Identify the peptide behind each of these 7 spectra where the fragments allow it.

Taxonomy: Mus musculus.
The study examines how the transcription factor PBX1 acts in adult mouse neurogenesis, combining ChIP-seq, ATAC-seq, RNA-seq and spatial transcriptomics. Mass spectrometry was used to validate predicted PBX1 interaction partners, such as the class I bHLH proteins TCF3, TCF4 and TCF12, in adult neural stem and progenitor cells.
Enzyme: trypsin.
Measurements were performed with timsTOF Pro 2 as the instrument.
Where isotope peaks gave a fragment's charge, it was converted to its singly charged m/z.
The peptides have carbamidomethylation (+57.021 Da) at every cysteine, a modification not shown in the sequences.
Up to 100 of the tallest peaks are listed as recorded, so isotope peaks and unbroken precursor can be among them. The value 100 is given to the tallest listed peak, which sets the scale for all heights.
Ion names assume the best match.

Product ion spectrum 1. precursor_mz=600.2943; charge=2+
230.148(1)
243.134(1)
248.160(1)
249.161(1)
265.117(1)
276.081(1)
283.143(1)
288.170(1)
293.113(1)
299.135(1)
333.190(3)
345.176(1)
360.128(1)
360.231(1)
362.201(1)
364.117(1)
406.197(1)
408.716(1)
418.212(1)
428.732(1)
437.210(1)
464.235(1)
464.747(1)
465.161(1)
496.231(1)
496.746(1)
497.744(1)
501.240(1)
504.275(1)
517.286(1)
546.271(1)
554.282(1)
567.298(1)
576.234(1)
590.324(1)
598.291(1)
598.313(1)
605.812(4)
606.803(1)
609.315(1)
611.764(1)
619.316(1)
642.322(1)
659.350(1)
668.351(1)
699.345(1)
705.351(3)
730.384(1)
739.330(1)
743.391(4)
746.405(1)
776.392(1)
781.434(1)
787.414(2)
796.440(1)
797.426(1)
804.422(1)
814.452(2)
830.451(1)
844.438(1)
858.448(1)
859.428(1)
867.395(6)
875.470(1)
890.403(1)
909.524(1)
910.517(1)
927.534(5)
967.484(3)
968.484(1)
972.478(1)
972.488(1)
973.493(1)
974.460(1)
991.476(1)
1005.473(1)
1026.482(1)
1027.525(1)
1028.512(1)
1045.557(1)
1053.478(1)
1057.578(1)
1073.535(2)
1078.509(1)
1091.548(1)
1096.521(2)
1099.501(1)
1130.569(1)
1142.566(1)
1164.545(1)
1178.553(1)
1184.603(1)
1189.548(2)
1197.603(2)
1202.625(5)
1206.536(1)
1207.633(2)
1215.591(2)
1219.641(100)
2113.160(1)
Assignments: 333.19 is y2 | 501.24 is b5 | 598.29 is b6 | 699.35 is y6 | 867.40 is b9 | 1053.48 is b10 | 1142.57 is y10
Possible peptides: {"GASERPGPDWK": "60%"}

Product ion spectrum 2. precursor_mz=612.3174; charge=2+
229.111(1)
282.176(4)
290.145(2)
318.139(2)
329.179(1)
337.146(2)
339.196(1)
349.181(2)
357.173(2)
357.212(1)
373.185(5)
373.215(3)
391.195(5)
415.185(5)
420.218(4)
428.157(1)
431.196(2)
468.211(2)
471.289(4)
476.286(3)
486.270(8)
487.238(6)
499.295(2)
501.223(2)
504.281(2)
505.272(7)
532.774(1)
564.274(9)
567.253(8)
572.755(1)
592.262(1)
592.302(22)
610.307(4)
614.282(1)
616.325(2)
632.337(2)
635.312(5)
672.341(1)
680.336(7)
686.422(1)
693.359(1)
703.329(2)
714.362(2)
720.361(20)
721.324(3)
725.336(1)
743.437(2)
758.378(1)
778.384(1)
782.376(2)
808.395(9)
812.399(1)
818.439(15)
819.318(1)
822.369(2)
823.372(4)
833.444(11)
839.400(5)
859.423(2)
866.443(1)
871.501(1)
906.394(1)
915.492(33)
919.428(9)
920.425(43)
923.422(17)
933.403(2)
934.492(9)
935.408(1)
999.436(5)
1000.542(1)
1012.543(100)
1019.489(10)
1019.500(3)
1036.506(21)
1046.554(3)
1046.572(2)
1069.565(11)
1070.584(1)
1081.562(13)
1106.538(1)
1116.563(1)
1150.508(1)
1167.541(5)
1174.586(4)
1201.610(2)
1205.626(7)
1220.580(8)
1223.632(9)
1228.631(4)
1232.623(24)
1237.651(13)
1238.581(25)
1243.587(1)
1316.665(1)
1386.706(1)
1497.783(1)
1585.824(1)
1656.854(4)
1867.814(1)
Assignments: 290.15 is y2 | 329.18 is a3 | 357.17 is b3 | 373.19 is y3-H2O | 391.20 is y3 | 486.27 is y4-H2O | 504.28 is y4 | 703.33 is b6-NH3 | 720.36 is b6 | 833.44 is b7 | 934.49 is b8 | 1223.63 is precursor
Possible peptides: {"ENIVTYLTDR": "90%"}
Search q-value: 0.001

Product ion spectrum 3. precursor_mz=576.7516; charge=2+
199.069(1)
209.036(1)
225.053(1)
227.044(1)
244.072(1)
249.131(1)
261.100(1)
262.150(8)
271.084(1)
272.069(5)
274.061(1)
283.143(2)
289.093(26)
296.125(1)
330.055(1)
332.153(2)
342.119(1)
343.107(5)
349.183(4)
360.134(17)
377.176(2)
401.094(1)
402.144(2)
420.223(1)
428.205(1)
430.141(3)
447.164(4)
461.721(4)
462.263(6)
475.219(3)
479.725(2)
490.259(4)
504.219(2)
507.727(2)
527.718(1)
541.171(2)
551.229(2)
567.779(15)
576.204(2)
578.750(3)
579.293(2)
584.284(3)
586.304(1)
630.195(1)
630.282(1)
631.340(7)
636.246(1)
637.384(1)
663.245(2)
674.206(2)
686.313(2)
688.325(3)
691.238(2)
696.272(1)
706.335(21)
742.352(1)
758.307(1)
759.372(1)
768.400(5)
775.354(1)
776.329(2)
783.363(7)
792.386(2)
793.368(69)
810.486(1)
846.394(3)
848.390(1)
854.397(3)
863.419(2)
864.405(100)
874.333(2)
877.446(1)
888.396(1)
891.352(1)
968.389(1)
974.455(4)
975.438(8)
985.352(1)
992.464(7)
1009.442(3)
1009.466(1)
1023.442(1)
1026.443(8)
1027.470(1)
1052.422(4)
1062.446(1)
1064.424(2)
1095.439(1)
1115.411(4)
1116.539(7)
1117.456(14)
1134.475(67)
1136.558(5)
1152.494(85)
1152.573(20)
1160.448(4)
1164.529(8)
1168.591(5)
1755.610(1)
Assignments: 262.15 is y2 | 332.15 is y3-NH3 | 349.18 is y3 | 430.14 is b5-H2O | 462.26 is y4 | 674.21 is b7-NH3 | 688.33 is y6-NH3 | 691.24 is b7 | 874.33 is b9-NH3 | 891.35 is b9 | 1152.49 is precursor
Possible peptides: {"M[Oxidation]AGGDNELSSR": "85%"}
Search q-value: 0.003

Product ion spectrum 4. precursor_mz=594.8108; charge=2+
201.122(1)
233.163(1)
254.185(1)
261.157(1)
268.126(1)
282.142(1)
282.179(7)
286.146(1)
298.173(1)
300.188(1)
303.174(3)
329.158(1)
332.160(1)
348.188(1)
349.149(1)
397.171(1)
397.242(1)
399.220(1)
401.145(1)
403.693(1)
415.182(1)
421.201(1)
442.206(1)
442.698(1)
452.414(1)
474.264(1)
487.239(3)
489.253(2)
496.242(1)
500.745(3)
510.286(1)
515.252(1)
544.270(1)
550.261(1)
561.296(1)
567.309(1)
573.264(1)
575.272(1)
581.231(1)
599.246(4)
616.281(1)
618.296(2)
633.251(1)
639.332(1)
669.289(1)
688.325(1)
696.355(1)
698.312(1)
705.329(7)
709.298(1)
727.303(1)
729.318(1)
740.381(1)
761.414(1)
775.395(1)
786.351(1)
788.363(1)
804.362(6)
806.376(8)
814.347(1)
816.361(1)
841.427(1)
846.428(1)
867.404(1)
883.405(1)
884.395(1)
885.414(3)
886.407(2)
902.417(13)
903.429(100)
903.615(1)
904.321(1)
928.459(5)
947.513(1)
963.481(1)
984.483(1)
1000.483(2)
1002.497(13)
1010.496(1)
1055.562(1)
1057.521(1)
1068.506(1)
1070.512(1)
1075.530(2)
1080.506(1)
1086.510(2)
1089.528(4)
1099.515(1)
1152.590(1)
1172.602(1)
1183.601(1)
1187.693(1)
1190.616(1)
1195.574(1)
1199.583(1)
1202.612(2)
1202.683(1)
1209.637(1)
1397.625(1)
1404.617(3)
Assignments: 233.16 is a2 | 261.16 is b2 | 348.19 is b3 | 510.29 is y4 | 639.33 is y5 | 740.38 is y6 | 841.43 is y7 | 928.46 is y8 | 1057.52 is y9-H2O | 1075.53 is y9
Possible peptides: {"IFSTTESYLK": "90%"}
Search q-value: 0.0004

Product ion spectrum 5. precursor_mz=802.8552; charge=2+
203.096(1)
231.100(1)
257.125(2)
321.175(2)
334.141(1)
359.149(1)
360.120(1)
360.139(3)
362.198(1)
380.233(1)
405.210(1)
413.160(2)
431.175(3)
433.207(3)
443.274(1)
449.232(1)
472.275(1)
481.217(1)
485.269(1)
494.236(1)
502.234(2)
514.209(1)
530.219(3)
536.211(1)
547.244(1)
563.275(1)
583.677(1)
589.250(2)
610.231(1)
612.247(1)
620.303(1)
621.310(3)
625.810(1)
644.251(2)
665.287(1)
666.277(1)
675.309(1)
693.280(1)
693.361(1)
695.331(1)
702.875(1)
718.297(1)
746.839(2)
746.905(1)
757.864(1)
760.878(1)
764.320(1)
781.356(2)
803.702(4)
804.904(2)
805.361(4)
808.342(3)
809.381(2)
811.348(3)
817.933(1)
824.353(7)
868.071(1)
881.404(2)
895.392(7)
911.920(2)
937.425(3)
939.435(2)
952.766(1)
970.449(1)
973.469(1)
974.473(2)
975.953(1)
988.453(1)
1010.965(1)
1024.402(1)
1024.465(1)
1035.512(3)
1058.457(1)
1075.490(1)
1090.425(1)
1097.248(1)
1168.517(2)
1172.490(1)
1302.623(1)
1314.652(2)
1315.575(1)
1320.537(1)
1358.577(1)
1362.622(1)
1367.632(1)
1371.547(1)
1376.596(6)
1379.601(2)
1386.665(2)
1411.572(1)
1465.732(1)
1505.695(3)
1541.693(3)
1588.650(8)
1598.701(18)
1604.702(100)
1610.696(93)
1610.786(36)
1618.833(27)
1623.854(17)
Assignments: 362.20 is y3 | 405.21 is a4 | 433.21 is b4 | 449.23 is y4 | 530.22 is b5-NH3 | 547.24 is b5 | 563.28 is y5 | 620.30 is y6 | 693.28 is b6-NH3 | 764.32 is b7-NH3 | 781.36 is b7 | 824.35 is y8 | 895.39 is y9 | 1024.40 is b10-H2O | 1058.46 is y10 | 1172.49 is y11 | 1358.58 is y13-H2O | 1376.60 is y13 | 1604.70 is precursor
Possible peptides: {"VEGFNYAGM[Oxidation]GNSTNK": "90%"}
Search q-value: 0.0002

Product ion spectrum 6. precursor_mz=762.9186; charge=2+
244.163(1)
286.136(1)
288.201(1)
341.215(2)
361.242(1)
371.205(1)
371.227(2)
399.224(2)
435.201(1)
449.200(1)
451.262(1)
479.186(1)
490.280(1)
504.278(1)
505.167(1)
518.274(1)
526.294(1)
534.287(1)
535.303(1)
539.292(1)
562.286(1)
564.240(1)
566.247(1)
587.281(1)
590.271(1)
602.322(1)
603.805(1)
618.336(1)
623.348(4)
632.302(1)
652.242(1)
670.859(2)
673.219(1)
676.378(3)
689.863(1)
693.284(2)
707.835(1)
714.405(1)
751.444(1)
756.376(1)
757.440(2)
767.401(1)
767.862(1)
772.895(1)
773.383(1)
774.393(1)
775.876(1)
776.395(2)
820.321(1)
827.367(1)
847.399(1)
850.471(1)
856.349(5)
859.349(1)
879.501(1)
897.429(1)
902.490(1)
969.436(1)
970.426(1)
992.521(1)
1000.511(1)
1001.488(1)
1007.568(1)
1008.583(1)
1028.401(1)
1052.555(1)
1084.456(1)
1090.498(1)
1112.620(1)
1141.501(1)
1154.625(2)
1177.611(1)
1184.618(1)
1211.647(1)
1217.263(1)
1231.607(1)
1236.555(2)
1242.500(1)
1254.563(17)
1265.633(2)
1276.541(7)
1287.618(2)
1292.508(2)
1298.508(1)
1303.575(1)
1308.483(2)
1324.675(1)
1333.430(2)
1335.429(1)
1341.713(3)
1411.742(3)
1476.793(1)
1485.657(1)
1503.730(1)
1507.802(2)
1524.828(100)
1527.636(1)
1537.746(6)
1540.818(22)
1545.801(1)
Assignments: 244.16 is y2 | 341.22 is y3 | 371.21 is b3 | 451.26 is y4-H2O | 490.28 is a4 | 504.28 is y9 2+ | 518.27 is b4 | 526.29 is y5 | 623.35 is y6 | 670.86 is y11 2+ | 689.86 is b12 2+ | 751.44 is y7 | 756.38 is b6-H2O | 774.39 is b6 | 879.50 is y8 | 902.49 is b7 | 1007.57 is y9 | 1154.63 is y10 | 1184.62 is b10 | 1411.74 is y12 | 1524.83 is precursor
Possible peptides: {"LAWFQQKPGQPPK": "90%"}
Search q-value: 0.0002

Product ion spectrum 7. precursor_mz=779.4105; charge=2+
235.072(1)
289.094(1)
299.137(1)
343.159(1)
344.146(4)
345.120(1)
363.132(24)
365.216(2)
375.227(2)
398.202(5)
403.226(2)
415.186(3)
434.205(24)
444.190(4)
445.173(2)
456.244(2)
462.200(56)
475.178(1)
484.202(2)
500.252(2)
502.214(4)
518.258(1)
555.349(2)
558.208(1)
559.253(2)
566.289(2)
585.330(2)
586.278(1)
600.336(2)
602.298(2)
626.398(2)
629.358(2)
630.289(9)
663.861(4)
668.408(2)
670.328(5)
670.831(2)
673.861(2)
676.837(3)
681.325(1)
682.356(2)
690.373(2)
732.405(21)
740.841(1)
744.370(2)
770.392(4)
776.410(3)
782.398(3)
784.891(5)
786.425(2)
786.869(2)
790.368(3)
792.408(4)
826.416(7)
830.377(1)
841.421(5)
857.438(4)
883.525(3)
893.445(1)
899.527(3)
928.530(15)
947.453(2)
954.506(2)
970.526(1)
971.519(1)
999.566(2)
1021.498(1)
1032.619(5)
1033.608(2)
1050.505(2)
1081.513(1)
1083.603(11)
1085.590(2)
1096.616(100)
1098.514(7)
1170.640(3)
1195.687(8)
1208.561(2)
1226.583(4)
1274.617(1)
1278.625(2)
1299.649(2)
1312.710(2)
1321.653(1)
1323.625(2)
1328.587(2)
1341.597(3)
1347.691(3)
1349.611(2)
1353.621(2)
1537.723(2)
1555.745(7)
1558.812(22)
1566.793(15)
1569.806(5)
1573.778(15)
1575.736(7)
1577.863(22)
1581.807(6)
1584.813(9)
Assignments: 235.07 is b2 | 299.14 is b3-CH4SO | 345.12 is b3-H2O | 363.13 is b3 | 365.22 is internal VPAP | 398.20 is b4-CH4SO | 434.21 is a4 | 444.19 is b4-H2O | 445.17 is b4-NH3 | 462.20 is b4 | 559.25 is b5 | 566.29 is b6-CH4SO | 602.30 is a6 | 630.29 is b6 | 668.41 is y6-CH4SO | 732.41 is y6 | 826.42 is b8 | 928.53 is y8 | 999.57 is y9 | 1032.62 is y10-CH4SO | 1096.62 is y10 | 1195.69 is y11
Possible peptides: {"M[Oxidation]SQVPAPVPLM[Oxidation]SLR": "90%"}
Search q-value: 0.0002